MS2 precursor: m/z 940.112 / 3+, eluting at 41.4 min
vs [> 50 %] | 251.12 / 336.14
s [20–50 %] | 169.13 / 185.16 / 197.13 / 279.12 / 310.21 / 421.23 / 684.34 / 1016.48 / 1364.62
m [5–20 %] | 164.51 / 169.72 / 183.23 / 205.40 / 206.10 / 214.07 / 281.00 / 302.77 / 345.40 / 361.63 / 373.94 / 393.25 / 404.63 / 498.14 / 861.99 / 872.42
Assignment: MFGIEPVIAM(+15.99)VSYSNFGSSTHQNASK
Certainty: 60%
Lower-ranked matches: none in contention
Precursor neutral mass: 2817.314 Da
Fragment ions:
mz,ion
169.13,int PV-CO
197.13,int PV
251.12,a2
279.12,b2
310.21,int PVI
336.14,b3
684.34,y6
872.42,y8
1016.48,y10
1364.62,y13

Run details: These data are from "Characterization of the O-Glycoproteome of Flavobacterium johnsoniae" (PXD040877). Sample source (organism): Flavobacterium johnsoniae UW101. Experimental condition: strain: UW101; extract: SDS-PAGE gel bands, trypsin digest. Protein digestion was performed with trypsin. Recorded on Orbitrap Fusion Lumos.